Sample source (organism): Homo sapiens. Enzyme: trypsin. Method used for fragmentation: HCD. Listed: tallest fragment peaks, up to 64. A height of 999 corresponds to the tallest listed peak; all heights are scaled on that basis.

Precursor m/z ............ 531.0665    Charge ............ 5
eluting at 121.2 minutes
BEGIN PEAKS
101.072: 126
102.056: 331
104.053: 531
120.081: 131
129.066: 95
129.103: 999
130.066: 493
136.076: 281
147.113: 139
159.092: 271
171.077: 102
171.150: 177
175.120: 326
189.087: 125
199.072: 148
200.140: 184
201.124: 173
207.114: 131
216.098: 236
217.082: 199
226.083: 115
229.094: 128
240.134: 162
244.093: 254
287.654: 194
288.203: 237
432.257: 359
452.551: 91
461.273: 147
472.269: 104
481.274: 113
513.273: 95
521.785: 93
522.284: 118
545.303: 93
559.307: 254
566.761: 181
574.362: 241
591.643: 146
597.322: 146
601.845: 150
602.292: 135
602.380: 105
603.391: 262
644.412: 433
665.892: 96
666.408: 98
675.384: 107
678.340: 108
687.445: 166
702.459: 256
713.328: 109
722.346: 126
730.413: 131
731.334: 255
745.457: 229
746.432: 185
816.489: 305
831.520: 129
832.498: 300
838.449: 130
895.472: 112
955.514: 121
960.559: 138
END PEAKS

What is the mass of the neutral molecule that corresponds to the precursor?
2650.296 Da, obtained as 5 × (m/z − 1.00728).

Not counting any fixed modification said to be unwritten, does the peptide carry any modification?
The answer is no.

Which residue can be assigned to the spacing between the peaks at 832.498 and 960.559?
The observed gap, 128.061, agrees with the residue mass of glutamine (Q), 128.059.

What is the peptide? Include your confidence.
AKESWEMNSEEKLEQSTIVKER (0.99)

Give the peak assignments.
101.072 [Imm-Q], 102.056 [Imm-E], 104.053 [Imm-M], 159.092 [Imm-W], 175.120 [y1], 200.140 [b2], 432.257 [y3], 472.269 [y8-NH3++], 545.303 [y9++], 559.307 [y14+++], 597.322 [y15+++], 601.845 [y10++], 602.292 [b5], 644.412 [y5], 665.892 [y11++], 713.328 [b6-H2O], 730.413 [y12++], 731.334 [b6], 745.457 [y6], 832.498 [y7], 838.449 [y14++], 895.472 [y15++], 960.559 [y8]

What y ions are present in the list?
y1, y3, y5, y6, y7, y8, y9, y10, y11, y12, y14 and y15.

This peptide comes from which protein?
Peptidyl-prolyl cis-trans isomerase FKBP4 (FKBP4, Q02790), residues 255 to 276.

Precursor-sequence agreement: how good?
Since the calculated m/z is 531.0654, the error works out to +2.0 ppm.